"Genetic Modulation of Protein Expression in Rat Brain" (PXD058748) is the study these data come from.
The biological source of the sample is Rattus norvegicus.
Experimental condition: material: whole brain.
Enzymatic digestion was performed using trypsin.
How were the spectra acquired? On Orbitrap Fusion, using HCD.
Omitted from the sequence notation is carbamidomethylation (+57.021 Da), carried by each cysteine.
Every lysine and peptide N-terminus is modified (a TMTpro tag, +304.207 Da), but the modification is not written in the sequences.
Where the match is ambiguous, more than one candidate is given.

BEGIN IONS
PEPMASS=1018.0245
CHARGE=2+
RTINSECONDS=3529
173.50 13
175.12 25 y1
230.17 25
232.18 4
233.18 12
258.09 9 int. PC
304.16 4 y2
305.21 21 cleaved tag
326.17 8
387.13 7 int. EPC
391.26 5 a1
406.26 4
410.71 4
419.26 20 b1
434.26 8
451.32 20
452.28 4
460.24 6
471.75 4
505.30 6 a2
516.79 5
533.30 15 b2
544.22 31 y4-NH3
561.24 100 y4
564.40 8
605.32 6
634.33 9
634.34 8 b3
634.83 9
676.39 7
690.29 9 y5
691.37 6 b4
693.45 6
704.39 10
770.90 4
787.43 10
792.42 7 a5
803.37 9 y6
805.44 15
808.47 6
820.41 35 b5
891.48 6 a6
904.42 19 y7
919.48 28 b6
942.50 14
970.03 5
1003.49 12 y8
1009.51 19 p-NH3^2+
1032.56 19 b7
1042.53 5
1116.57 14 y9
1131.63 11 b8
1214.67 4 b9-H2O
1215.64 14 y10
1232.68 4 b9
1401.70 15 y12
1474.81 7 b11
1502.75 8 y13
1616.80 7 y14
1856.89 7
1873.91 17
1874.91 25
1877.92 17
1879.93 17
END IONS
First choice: NNTGEVIVTLEPCER
Conf.: 99%
Alternative assignments: -
Monoisotopic mass: 2034.0376 Da; Matched intensity: 62%; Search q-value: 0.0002; Measured neutral mass: 2034.034 Da